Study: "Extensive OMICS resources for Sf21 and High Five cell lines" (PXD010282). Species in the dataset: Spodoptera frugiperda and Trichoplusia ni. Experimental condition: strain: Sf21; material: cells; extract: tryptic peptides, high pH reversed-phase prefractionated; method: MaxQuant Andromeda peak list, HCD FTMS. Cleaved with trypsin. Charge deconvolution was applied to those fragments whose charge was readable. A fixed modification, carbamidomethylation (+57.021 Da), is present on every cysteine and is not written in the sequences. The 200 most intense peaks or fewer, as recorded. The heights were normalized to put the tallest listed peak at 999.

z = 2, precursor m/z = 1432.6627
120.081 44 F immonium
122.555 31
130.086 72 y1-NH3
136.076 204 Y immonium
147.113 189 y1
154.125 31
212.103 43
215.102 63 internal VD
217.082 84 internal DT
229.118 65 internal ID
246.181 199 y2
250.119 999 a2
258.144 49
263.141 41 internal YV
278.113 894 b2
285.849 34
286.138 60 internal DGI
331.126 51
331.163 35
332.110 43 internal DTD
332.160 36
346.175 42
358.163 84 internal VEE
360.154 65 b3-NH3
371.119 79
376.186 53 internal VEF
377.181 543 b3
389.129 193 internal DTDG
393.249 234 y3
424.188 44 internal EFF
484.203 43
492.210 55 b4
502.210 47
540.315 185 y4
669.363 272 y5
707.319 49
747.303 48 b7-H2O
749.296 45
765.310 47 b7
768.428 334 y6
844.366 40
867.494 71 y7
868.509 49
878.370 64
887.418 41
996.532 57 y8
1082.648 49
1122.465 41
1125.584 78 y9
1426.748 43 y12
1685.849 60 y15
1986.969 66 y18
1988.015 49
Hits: {"NYVDTDGIDADSTATTVEEVVEFFVK": "90%"}
Chemical formula: C126H190N28O48
Calculated monoisotopic mass: 2863.3287 Da
Mass error: -6.2 ppm
Explained intensity: 85%
Backbone bonds with an ion: 16 of 25
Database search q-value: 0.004
Protein match: Eukaryotic translation initiation factor 3 subunit B (LOC118264488, A0A2H1VIP1)
Residues: 665-690
Observed mass: 2863.311 Da